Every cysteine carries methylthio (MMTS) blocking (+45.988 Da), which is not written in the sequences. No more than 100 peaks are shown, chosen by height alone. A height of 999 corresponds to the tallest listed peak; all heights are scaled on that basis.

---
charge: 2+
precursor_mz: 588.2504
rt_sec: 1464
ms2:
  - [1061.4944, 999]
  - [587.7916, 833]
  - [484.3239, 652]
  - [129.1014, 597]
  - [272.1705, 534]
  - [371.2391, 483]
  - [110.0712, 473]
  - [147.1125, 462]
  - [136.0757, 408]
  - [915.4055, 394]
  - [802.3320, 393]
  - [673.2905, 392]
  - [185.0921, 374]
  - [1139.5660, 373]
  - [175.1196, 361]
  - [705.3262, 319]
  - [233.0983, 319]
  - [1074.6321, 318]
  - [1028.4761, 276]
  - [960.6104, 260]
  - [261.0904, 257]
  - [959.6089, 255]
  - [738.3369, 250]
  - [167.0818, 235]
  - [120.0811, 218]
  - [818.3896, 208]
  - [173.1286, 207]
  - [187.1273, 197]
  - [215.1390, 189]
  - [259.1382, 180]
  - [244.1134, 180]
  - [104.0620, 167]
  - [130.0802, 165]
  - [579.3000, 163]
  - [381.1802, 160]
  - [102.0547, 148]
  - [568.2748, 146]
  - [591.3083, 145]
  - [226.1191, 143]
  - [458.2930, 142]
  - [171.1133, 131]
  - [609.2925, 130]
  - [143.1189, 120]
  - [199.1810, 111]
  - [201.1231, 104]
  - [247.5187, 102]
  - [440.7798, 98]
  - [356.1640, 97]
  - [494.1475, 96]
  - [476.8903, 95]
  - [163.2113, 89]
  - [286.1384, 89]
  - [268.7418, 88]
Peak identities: 147.1125 = y1, 381.1802 = y3, 673.2905 = y5, 802.3320 = y6, 915.4055 = y7, 261.0904 = b2, 129.1014 = y1-H2O, 609.2925 = y5-CH4SO, 356.1640 = b3-H2O, 102.0547 = a1, 233.0983 = a2, 136.0757 = imm. Y
Candidate peptides:
1. EMLEEYM[Oxidation]SK | 99%
Calculated mass: 1174.4886 Da; Precursor error: -2.0 ppm; Intensity explained: 26%; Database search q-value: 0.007; Observed mass: 1174.486 Da; Residues whose order the peaks leave open: E1-M2, E5-Y6, M7-S8

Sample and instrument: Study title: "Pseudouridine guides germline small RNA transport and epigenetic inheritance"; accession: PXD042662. Sampled organism(s): Arabidopsis thaliana. Experimental condition: extract: anti-GFP immunoprecipitation. Digestion protease: trypsin. Measurements were performed with Orbitrap Exploris 480 as the instrument.